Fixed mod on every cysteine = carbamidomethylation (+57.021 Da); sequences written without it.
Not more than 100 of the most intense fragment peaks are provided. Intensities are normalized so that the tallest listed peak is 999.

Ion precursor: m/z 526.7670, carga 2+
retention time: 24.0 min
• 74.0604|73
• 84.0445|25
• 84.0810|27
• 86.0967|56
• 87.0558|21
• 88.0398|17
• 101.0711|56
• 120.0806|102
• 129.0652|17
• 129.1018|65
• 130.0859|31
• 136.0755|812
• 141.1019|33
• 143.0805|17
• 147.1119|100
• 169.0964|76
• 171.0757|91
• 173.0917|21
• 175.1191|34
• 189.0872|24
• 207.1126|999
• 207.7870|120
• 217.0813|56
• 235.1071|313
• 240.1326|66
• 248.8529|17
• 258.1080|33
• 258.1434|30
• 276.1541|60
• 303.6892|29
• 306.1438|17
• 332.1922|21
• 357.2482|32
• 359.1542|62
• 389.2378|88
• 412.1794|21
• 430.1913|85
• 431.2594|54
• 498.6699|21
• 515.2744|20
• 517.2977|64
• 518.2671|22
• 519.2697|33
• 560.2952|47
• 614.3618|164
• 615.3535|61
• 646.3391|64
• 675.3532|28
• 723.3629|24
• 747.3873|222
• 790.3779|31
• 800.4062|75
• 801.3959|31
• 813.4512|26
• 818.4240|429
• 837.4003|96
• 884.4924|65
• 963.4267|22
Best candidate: AYATEQIEK
Confidence: 0.99
Theoretical neutral mass: 1051.5186 Da | Error: +0.8 ppm | Share of listed intensity explained: 72% | Backbone bonds with an ion: 7 of 8 | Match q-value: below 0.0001 | Neutral mass: 1051.519 Da | Stretches of unproven order: A1-Y2
Interpreted peaks:
- T immonium, 74.0604
- E-H2O immonium, 84.0445
- K-NH3 immonium, 84.0810
- L/I immonium, 86.0967
- Q immonium, 101.0711
- y1-H2O, 129.1018
- y1-NH3, 130.0859
- Y immonium, 136.0755
- y1, 147.1119
- internal-AT, 173.0917
- a2, 207.1126
- b2, 235.1071
- internal-EQ, 258.1080
- y2-H2O, 258.1434
- y2, 276.1541
- b3, 306.1438
- internal-TEQ, 359.1542
- y3, 389.2378
- internal-ATEQ, 430.1913
- y4, 517.2977
- y5, 646.3391
- y6, 747.3873
- y7-H2O, 800.4062
- y7-NH3, 801.3959
- y7, 818.4240

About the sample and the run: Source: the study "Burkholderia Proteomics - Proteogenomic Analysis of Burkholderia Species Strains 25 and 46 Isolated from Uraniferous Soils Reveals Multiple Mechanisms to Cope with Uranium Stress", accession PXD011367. Organism(s): Burkholderia sp. H5.7(2011). Two Burkholderia strains isolated from uranium-contaminated soil were grown in microcosms with or without uranyl nitrate to study how they cope with uranium stress. Cell proteomes from treated and untreated cultures at day 1, the time of maximum uranium depletion, were compared by label-free shotgun proteomics alongside genome sequencing. Digestion was done with trypsin. Spectra were acquired on Q Exactive.